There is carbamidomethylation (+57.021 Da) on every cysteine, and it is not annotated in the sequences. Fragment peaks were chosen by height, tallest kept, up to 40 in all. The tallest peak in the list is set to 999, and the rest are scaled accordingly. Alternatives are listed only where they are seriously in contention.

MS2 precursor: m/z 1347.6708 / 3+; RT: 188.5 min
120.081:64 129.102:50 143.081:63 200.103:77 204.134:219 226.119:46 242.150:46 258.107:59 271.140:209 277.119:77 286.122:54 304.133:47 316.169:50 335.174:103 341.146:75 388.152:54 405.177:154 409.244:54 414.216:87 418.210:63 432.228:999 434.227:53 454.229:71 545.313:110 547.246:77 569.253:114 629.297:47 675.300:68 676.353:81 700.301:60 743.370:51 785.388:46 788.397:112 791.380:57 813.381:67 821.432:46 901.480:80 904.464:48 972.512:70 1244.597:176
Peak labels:
| m/z | ion |
|---|---|
| 204.134 | y2 |
| 335.174 | y3 |
| 432.228 | y4 |
| 545.313 | y5 |
| 676.353 | y6 |
| 791.380 | y7 |
| 904.464 | y8 |
| 1244.597 | y11 |
| 143.081 | b2 |
| 271.140 | b3 |
| 418.210 | b4 |
| 547.246 | b5 |
| 788.397 | b7 |
| 901.480 | b8 |
| 972.512 | b9 |
| 129.102 | y1-18 |
| 414.216 | y4-18 |
| 200.103 | int(AQ) |
| 226.119 | int(PQ) |
| 242.150 | int(QL) |
| 258.107 | int(EQ) |
| 277.119 | int(FE) |
| 286.122 | int(PMG) |
| 316.169 | int(LAM) |
| 341.146 | int(PQD) |
| 405.177 | int(QFE) |
| 454.229 | int(LPQD) |
| 569.253 | int(PQDID) |
| 700.301 | int(PQDIDM) |
| 120.081 | imm F |
Interpretation: AAQFEQLLAMIANEGIEFCPLSHLLPQDIDMLPMGK
Certainty: high
Alternatives: none in contention
Modified residues: only the fixed ones
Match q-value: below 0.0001
Organism: Proteus mirabilis
Neutral mass: 4039.991 Da
Residues the ladder does not order: Q6-L7, M10-L25, P26-D28, G35-K36

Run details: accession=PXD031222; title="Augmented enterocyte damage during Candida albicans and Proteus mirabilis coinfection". Species listed for the study: Candida albicans and Proteus mirabilis HI4320. Sample details: strain: HI4320; medium: KBM cell culture medium; treatment: none (unconditioned medium); time: 5 h. Enzyme used for proteolysis: trypsin. The spectra were recorded on Q Exactive HF.